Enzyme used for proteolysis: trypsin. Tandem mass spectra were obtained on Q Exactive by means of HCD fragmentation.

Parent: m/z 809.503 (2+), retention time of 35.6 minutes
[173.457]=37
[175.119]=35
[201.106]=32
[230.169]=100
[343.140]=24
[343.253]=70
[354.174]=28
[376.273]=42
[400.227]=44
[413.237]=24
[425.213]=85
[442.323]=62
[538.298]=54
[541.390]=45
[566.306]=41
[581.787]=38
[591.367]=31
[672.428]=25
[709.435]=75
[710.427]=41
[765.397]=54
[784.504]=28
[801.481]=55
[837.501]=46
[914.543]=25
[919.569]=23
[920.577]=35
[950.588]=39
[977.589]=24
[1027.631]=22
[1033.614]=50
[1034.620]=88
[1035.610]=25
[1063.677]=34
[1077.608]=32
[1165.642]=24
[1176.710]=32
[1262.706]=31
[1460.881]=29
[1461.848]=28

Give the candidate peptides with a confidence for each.
[+229.1629]-LVVMELLNTK[+229.1629]
Estimated confidence: very strong, 99%

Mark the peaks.
whole tag	230.169
b1	343.253
b2	442.323
b5	801.481
b3	541.390
y1	376.273
y7	1077.608
y3	591.367
b4	672.428
b6	914.543
b7	1027.631

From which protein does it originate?
Cytochrome P450 71B7 (CYP71B7, Q96514), residues 130 to 139; number of other genes with the same peptide: 1.

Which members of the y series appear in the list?
y1, y3 and y7.

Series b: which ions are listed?
b1, b2, b3, b4, b5, b6 and b7.

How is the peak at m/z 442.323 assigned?
The peak at m/z 442.323 belongs to b2, i.e. the first 2 residues (LV), charge 1+.